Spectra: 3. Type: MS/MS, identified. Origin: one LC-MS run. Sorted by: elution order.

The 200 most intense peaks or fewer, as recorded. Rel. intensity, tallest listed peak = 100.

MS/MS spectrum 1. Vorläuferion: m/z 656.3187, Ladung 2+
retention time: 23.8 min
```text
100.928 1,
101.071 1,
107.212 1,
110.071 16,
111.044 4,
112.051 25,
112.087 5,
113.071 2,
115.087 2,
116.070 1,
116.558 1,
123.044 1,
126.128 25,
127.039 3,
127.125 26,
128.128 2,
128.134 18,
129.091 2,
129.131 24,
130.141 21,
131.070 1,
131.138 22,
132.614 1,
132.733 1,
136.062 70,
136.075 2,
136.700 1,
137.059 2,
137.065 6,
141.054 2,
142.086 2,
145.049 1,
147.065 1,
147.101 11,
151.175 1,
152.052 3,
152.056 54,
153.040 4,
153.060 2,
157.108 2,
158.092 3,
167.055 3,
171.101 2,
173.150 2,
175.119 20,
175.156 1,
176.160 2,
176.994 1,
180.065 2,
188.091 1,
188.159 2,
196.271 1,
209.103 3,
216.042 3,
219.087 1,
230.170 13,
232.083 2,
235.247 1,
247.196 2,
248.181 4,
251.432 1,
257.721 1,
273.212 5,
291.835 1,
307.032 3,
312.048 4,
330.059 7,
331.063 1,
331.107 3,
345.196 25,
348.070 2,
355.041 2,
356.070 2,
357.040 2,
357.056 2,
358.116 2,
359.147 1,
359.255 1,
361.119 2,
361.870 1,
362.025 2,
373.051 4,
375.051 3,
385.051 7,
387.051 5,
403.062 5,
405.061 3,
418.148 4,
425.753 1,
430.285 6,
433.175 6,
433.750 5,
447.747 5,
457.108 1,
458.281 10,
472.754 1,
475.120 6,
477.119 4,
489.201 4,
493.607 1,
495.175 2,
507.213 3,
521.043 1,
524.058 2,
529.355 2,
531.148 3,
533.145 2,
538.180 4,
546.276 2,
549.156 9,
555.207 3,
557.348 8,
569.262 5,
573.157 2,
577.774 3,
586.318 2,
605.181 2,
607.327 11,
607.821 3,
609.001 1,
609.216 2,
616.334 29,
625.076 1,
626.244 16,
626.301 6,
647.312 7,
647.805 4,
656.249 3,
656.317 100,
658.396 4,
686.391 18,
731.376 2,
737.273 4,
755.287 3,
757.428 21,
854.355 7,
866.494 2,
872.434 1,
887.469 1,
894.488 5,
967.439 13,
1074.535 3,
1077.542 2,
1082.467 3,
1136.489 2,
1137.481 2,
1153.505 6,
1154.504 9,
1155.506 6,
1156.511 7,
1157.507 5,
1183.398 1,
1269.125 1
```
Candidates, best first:
#1 [TMT6plex]-DIVEAHY[Phospho]R 99%
PTMs: a TMT 6/10/11-plex tag on the N-terminus and phosphorylation on Y7 | Formula: C52[13C]4H88N14[15N]O19P | Monoisotopic mass: 1310.6223 Da | Backbone bonds with an ion: 7 of 7
Fragment assignments:
110.071  immonium H
112.087  immonium R-NH3
126.128  reporter ion
127.125  reporter ion
128.128  reporter ion
128.134  reporter ion
129.131  reporter ion
130.141  reporter ion
131.138  reporter ion
136.075  immonium Y
157.108  y1-H2O
158.092  y1-NH3
175.119  y1
216.042  immonium Y(ph)
230.170  whole tag
345.196  b1
418.148  y2
430.285  a2
447.747  b6++
458.281  b2
529.355  a3
538.180  y3-NH3
555.207  y3
557.348  b3
569.262  b7++
607.327  parent-H3PO4++
609.216  y4-NH3
626.244  y4
647.312  parent-H2O++
647.805  parent-NH3++
656.317  parent++
658.396  a4
686.391  b4
737.273  y5-H2O
755.287  y5
757.428  b5
854.355  y6
866.494  a6
894.488  b6
967.439  y7

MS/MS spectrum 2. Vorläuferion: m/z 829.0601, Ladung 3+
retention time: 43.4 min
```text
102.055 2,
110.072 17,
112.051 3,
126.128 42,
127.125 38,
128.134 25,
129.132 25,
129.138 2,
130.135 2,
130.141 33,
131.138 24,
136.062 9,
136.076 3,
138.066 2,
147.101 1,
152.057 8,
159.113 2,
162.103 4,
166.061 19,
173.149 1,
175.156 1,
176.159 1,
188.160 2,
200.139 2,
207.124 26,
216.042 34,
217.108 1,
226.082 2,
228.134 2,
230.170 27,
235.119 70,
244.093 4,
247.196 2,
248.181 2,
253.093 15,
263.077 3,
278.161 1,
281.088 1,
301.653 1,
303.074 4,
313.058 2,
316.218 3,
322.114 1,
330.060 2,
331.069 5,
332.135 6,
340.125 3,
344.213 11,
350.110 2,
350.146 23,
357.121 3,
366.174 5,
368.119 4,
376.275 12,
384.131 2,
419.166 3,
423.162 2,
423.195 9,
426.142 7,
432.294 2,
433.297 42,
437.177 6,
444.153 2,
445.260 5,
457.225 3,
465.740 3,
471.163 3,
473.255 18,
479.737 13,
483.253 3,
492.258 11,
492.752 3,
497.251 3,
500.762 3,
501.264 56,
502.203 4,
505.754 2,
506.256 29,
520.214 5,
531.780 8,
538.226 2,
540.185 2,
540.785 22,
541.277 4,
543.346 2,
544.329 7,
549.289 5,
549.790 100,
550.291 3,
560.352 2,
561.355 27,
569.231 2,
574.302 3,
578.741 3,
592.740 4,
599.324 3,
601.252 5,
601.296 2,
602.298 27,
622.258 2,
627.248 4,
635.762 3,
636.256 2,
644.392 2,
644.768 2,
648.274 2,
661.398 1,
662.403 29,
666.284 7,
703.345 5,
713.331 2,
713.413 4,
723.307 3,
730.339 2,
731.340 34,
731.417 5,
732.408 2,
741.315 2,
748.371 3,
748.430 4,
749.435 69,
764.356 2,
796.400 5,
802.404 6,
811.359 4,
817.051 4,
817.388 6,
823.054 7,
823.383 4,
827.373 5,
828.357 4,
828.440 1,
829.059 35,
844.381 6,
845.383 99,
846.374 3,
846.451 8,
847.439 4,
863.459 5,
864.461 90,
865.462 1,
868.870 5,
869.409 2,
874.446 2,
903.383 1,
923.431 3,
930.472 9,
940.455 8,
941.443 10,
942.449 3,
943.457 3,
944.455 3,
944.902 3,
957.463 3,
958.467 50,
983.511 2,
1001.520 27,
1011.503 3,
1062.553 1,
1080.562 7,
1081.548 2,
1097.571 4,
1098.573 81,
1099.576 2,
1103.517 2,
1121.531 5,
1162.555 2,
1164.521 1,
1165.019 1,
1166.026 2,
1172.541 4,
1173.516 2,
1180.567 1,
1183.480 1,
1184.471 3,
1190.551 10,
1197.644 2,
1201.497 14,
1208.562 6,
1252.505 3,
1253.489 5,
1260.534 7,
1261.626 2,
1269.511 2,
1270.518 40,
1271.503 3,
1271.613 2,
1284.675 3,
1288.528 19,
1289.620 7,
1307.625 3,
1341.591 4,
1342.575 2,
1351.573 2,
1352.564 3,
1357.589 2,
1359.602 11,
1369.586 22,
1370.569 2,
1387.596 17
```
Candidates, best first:
#1 [TMT6plex]-NEEENIY[Phospho]SVPHDSTQGK[TMT6plex] 99%
PTMs: a TMT 6/10/11-plex tag on the N-terminus, phosphorylation on Y7 and a TMT 6/10/11-plex tag on K17 | Formula: C97[13C]8H164N25[15N]2O40P | Monoisotopic mass: 2484.1576 Da | Backbone bonds with an ion: 16 of 16
Fragment assignments:
102.055  immonium E
110.072  immonium H
126.128  reporter ion
127.125  reporter ion
128.134  reporter ion
129.132  reporter ion
129.138  reporter ion
130.135  reporter ion
130.141  reporter ion
131.138  reporter ion
136.076  immonium Y
200.139  NI-CO internal
207.124  PH-CO internal
216.042  immonium Y(ph)
226.082  EN-H2O internal
228.134  NI internal
230.170  whole tag
235.119  PH internal
244.093  EN internal
253.093  HD internal
303.074  Y[Phospho]S-CO internal
313.058  Y[Phospho]S-H2O internal
316.218  a1
322.114  HDS-H2O internal
331.069  Y[Phospho]S internal
340.125  HDS internal
344.213  b1
350.146  PHD internal
357.121  IY[Phospho] internal
376.275  y1
426.142  IY[Phospho]S-H2O internal
433.297  y2
437.177  PHDS internal
444.153  IY[Phospho]S internal
445.260  a2
471.163  NIY[Phospho] internal
473.255  b2
492.258  y7-H2O++
492.752  y7-NH3++
501.264  y7++
538.226  PHDST internal
540.785  y8-H2O++
541.277  y8-NH3++
543.346  y3-H2O
544.329  y3-NH3
549.790  y8++
550.291  y8++ 13C
561.355  y3
574.302  a3
599.324  y9++
602.298  b3
644.392  y4-H2O
662.403  y4
666.284  PHDSTQ internal
703.345  a4
713.331  b4-H2O
731.340  b4
732.408  y5-NH3
749.435  y5
764.356  y11++
796.400  parent-H3PO4+++
811.359  b11++
817.388  a5
823.054  parent-H2O+++
823.383  parent-H2O+++ 13C
827.373  b5-H2O
829.059  parent+++
845.383  b5
846.451  y6-H2O
847.439  y6-NH3
864.461  y6
865.462  y6 13C
868.870  b12++
869.409  y13-NH3++
903.383  b13-H2O++
930.472  a6
940.455  b6-H2O
941.443  b6-NH3
942.449  b6-NH3 13C
943.457  b6-NH3 13C2
958.467  b6
983.511  y7-H2O
1001.520  y7
1080.562  y8-H2O
1081.548  y8-NH3
1098.573  y8
1099.576  y8 13C
1183.480  b7-H2O
1184.471  b7-NH3
1197.644  y9
1201.497  b7
1260.534  a8
1270.518  b8-H2O
1271.503  b8-NH3
1284.675  y10
1288.528  b8
1359.602  a9
1369.586  b9-H2O
1370.569  b9-NH3
1387.596  b9

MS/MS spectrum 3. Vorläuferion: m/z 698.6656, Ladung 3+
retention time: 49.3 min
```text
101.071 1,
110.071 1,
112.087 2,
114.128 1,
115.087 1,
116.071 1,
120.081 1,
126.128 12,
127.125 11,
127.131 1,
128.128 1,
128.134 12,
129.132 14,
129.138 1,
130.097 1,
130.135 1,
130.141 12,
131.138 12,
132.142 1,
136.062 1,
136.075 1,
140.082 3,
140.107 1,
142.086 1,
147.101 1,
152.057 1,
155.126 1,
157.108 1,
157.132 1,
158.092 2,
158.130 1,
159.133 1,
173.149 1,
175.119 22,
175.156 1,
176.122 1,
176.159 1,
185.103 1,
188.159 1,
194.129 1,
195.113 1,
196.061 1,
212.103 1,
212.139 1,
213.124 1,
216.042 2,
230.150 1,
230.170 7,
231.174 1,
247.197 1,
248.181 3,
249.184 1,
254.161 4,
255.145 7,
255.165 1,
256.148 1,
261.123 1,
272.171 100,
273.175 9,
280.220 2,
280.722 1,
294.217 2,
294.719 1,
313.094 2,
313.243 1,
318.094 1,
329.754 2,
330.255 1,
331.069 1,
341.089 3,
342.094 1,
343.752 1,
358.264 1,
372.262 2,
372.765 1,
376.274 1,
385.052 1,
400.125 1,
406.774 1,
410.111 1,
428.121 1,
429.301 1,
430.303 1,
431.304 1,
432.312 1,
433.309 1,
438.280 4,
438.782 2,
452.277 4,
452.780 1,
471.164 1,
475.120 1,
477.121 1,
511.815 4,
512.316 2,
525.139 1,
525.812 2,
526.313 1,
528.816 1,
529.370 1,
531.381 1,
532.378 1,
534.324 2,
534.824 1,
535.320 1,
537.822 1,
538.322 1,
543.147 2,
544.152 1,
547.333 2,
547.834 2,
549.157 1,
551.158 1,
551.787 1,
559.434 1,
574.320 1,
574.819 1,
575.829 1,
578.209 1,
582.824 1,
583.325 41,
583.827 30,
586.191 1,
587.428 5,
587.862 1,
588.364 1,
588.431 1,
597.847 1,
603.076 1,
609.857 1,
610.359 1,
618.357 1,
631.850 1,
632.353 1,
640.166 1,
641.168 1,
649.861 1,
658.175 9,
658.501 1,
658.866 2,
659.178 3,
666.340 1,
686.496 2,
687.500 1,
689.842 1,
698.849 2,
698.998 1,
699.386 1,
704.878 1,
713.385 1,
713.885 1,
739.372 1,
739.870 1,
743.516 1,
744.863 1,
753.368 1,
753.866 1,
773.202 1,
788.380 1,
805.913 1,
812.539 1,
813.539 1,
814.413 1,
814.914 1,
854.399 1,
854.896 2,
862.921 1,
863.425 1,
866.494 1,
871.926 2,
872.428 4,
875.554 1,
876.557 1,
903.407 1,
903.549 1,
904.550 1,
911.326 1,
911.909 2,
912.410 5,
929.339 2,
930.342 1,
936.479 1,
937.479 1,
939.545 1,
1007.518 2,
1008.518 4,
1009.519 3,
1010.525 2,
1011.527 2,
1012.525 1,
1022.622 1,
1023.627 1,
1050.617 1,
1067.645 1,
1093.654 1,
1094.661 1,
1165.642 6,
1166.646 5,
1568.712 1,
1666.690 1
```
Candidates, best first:
#1 [TMT6plex]-K[TMT6plex]VGC[Carbamidomethyl]FDPY[Phospho]SDDPR 98%
PTMs: a TMT 6/10/11-plex tag on the N-terminus, a TMT 6/10/11-plex tag on K1, carbamidomethylation on C4 and phosphorylation on Y8 | Formula: C83[13C]8H139N20[15N]2O30PS | Monoisotopic mass: 2092.9695 Da | Backbone bonds with an ion: 11 of 12
Fragment assignments:
112.087  immonium R-NH3
120.081  immonium F
126.128  reporter ion
127.125  reporter ion
127.131  reporter ion
128.128  reporter ion
128.134  reporter ion
129.132  reporter ion
129.138  reporter ion
130.135  reporter ion
130.141  reporter ion
131.138  reporter ion
132.142  reporter ion 13C
136.075  immonium Y
157.108  y1-H2O
158.092  y1-NH3
175.119  y1
176.122  y1 13C
216.042  immonium Y(ph)
230.170  whole tag
231.174  whole tag 13C
254.161  y2-H2O
255.145  y2-NH3
255.165  y2-H2O 13C
256.148  y2-NH3 13C
272.171  y2
273.175  y2 13C
294.217  b1++
294.719  b1++ 13C
313.094  PY[Phospho]-CO internal
318.094  SDD internal
331.069  Y[Phospho]S internal
341.089  PY[Phospho] internal
342.094  PY[Phospho] internal 13C
343.752  b2++
372.262  b3++
372.765  b3++ 13C
410.111  PY[Phospho]S-H2O internal
428.121  PY[Phospho]S internal
452.277  b4++
452.780  b4++ 13C
525.812  b5++
526.313  b5++ 13C
543.147  DPY[Phospho]S internal
544.152  DPY[Phospho]S internal 13C
559.434  a1
574.320  b6-H2O++
574.819  b6-H2O++ 13C
583.325  b6++
583.827  b6++ 13C
587.428  b1
588.431  b1 13C
631.850  b7++
632.353  b7++ 13C
658.175  PY[Phospho]SDD internal
658.501  a2
659.178  PY[Phospho]SDD internal 13C
686.496  b2
687.500  b2 13C
743.516  b3
753.368  b8++
854.399  b10++
854.896  b10++ 13C
875.554  a4
876.557  a4 13C
903.549  b4
904.550  b4 13C
911.326  y7-H2O
911.909  b11++
929.339  y7
930.342  y7 13C
1022.622  a5
1023.627  a5 13C
1050.617  b5
1165.642  b6
1166.646  b6 13C

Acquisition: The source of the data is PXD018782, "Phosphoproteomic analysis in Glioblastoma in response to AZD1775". Sample: Homo sapiens. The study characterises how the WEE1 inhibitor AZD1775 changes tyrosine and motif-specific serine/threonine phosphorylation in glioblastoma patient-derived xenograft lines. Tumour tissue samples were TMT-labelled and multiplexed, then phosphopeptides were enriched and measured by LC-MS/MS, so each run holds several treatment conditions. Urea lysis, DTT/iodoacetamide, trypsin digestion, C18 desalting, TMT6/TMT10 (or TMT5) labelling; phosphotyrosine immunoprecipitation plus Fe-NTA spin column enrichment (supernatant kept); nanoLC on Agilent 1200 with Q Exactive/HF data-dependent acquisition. Sample conditions: strain: patient-derived xenograft line GBM84; material: glioblastoma xenograft tumour tissue; health: glioblastoma; method: TMT6plex labelling. Proteolytic enzyme: trypsin. Fragmented by HCD.